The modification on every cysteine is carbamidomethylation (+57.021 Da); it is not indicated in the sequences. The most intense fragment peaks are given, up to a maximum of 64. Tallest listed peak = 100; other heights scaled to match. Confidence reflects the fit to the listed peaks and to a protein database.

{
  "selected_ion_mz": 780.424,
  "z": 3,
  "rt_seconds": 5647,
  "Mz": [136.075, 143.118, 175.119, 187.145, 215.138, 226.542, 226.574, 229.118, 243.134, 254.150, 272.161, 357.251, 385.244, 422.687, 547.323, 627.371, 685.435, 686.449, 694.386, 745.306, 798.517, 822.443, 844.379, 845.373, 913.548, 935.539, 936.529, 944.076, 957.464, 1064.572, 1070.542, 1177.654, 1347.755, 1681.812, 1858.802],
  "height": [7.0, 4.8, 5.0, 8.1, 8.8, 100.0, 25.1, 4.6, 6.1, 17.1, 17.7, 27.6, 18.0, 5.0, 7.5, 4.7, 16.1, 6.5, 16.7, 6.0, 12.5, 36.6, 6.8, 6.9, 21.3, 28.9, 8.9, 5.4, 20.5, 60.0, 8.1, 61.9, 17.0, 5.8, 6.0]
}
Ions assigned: y1+ at 175.119, y7+ at 685.435, y8+ at 798.517, y9+ at 913.548, b6+ at 745.306, b7+ at 844.379, b7++ at 422.687, b8+ at 957.464, b9+ at 1070.542
Suggested sequence: QTRDEDVLIENIDIGGVALLR
Match confidence: very likely, 90%
Modifications: none; Chemical formula: C100H171N29O35; Calculated monoisotopic mass: 2338.2492 Da; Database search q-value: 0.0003; Stretches of unproven order: Q1-D6, E10-I12, G15-L20

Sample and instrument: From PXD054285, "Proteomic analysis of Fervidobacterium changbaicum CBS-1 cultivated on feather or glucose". Sample from Fervidobacterium changbaicum. Experimental condition: strain: CBS-1; genome: CP026721. Protease: trypsin. Which instrument? Orbitrap Exploris 480.